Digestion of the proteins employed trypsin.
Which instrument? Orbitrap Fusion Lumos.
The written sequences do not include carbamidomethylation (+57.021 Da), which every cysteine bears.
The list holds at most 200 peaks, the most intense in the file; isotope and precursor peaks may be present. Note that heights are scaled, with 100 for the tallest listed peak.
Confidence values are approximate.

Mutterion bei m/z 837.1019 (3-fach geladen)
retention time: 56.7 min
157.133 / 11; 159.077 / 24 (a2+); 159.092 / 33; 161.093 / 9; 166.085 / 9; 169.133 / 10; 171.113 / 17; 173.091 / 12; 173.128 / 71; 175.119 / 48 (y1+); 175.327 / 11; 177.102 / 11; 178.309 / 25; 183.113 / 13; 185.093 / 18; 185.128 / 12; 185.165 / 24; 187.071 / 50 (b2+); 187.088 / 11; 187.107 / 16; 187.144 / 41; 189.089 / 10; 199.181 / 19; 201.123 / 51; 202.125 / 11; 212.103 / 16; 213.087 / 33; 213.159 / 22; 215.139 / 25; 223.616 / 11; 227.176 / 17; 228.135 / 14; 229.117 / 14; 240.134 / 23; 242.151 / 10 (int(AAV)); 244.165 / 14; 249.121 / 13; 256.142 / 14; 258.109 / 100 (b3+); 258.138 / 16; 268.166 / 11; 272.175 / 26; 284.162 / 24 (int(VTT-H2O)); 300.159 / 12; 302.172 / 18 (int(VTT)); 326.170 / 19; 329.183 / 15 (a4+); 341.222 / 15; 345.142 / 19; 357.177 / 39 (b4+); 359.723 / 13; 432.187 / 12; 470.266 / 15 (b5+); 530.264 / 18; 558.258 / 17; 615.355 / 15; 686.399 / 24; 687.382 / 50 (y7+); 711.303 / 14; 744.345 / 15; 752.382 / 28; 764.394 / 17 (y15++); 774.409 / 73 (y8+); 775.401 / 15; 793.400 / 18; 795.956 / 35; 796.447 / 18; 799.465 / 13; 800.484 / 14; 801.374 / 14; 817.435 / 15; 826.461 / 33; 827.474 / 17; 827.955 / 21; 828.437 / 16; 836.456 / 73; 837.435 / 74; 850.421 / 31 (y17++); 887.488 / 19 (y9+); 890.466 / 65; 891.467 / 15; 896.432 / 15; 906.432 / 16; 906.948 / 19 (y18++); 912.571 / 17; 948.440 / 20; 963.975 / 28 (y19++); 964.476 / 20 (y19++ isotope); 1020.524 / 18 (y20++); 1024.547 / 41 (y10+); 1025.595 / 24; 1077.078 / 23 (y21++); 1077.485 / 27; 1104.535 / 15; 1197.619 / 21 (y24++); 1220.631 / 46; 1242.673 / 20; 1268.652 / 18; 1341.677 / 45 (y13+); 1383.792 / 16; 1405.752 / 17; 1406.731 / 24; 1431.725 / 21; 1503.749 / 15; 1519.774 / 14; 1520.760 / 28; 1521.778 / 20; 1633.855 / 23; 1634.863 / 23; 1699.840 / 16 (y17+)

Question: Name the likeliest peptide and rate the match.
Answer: DAAVLLNLGDSVTTDHISPAGSISR
Probability correct: 0.99

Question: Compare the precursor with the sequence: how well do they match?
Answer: The theoretical m/z is 837.1013, which gives an error of +0.7 ppm.

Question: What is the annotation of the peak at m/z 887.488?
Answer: Assignment for m/z 887.488: y9+, i.e. the last 9 residues (ISPAGSISR), charge 1+.